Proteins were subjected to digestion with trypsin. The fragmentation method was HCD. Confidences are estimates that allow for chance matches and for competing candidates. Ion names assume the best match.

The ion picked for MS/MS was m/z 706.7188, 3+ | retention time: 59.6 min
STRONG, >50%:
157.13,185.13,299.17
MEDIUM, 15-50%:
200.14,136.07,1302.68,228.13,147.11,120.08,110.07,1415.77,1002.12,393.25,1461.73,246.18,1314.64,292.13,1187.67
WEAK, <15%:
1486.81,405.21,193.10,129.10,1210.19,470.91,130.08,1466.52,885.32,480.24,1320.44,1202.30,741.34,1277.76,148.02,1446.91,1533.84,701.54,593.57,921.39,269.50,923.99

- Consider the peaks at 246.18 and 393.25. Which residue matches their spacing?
  Observed 147.07, residue mass 147.07, matched to phenylalanine (F).

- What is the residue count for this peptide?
  Peptide length = 18 residues.

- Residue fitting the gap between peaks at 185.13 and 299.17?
  The step is 114.04; asparagine (N) has residue mass 114.04 and matches it.

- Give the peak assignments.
  120.08 is imm(F); 129.10 is y1-H2O; 130.08 is y1-NH3; 136.07 is imm(Y); 147.11 is y1; 157.13 is a2; 185.13 is b2; 200.14 is internal LN-CO; 228.13 is internal LN; 246.18 is y2; 292.13 is internal GYA; 299.17 is b3; 393.25 is y3; 1187.67 is y9; 1302.68 is y10; 1415.77 is y11; 1486.81 is y12

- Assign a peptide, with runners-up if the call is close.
  ALNLGYALDYAQRYIFVK (very strong)

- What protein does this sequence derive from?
  Collagen alpha-3(VI) chain (COL6A3, P12111), residues 913 to 930.

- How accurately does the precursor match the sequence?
  The m/z should be 706.7176 in theory, so the error is +1.7 ppm.

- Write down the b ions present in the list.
  b2 and b3.